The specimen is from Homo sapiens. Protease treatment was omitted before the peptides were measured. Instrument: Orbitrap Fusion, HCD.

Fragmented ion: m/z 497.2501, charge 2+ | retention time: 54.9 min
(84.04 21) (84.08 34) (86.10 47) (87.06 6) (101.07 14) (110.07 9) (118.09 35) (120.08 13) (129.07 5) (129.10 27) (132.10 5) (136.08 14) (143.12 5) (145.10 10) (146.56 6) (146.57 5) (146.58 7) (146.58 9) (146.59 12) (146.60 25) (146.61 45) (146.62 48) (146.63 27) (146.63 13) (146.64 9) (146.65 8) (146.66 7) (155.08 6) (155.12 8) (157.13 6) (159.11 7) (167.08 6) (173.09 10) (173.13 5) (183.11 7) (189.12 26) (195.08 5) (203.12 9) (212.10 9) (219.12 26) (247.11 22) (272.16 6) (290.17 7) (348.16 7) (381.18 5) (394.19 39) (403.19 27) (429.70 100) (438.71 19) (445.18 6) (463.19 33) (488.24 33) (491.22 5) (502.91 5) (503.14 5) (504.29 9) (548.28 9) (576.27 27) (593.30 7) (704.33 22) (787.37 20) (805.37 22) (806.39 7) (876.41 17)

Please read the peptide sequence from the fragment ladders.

The precursor is at m/z 497.2501, its charge is 2+, and its neutral mass is 992.486 Da.

y-ion series, C-terminus onward, starting at 19.018 (water plus a proton):
y1 118.09: +99.07 = V
y2 189.12: +71.03 = A
y3 290.17: +101.05 = T
From the last y ion to the intact peptide (MH+): 703.32 = an unassigned stretch

b series, read from the N-terminus, beginning at a proton (1.007):
b2 247.11: +246.10 = a gap consistent with M(+15.99) + V
b3 348.16: +101.05 = T
b4 463.19: +115.03 = D
b5 576.27: +113.08 = L/I
b6 704.33: +128.06 = Q
b7 805.37: +101.04 = T
b8 876.41: +71.04 = A
From the final b ion to the full peptide (MH+, water subtracted): 99.07 = V

From these steps alone: [gap 246.10]TDLQTAV. Mass does not tell L from I, so L stands for either.

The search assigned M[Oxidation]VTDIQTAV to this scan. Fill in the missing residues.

- M[Oxidation]V: calculated 246.104, observed 246.10
Its calculated mass is 992.485 Da, and the precursor gives 992.486.

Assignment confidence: 99%
Assignments:
118.09,y1
189.12,y2
290.17,y3
247.11,b2
348.16,b3
463.19,b4
576.27,b5
704.33,b6
805.37,b7
876.41,b8
272.16,y3-H2O
183.11,b2-CH4SO
445.18,b4-H2O
787.37,b7-H2O
219.12,a2
548.28,a5
488.24,precursor-H2O++
84.04,immonium Q-NH3
86.10,immonium L/I
101.07,immonium Q